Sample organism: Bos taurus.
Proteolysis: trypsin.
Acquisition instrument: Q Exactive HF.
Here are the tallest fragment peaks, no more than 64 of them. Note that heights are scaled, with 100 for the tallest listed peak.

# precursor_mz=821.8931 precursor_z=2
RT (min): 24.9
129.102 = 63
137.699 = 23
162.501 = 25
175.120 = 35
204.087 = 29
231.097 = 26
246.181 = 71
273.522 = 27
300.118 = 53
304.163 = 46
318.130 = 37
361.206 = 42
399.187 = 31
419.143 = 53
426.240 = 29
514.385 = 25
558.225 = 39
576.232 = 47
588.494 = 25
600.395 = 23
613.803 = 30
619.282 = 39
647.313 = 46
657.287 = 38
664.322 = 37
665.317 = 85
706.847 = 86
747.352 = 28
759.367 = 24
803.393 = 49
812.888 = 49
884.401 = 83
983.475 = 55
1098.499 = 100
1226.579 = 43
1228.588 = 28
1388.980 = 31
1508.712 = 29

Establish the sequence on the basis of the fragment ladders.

The precursor appears at m/z 821.8931 with charge 2+; its neutral mass is 1641.772 Da.

The y ladder begins at 19.018 (water plus a proton) and is read from the C-terminus:
y1 175.120: +156.102 = R
y2 304.163: +129.043 = E
y4 619.282: +315.119 = maybe E + W; order not shown
y5 747.352: +128.070 = Q
y6 884.401: +137.049 = H
y7 983.475: +99.074 = V
y8 1098.499: +115.024 = D
y9 1226.579: +128.080 = K
Remaining mass between the last y ion and MH+: 416.20 = a gap, not read here

Series: b; read from: N-terminus; start: a proton (1.007):
b2 231.097: +230.090 = maybe E + T, or M + V; order not shown
b3 318.130: +87.033 = S

From b 318.130, y 1226.579 and the neutral mass: 99.08 = V

Together the steps give {230.090}SVKDVHQ{315.119}ER, with each open stretch written as its mass.

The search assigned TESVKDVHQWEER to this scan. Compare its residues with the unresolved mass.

230.090 = TE (calculated 230.090)
315.119 = WE (calculated 315.122)
Calculated mass 1641.775 Da; observed 1641.772 Da.

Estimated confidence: confident, 99%
Annotated peaks: y1 = 175.120, b2 = 231.097, b3-H2O = 300.118, y2 = 304.163, b3 = 318.130, b4-H2O = 399.187, y9(2+) = 613.803, y4 = 619.282, y11(2+) = 706.847, y5 = 747.352, precursor-H2O(2+) = 812.888, y6 = 884.401, y7 = 983.475, y8 = 1098.499, y9 = 1226.579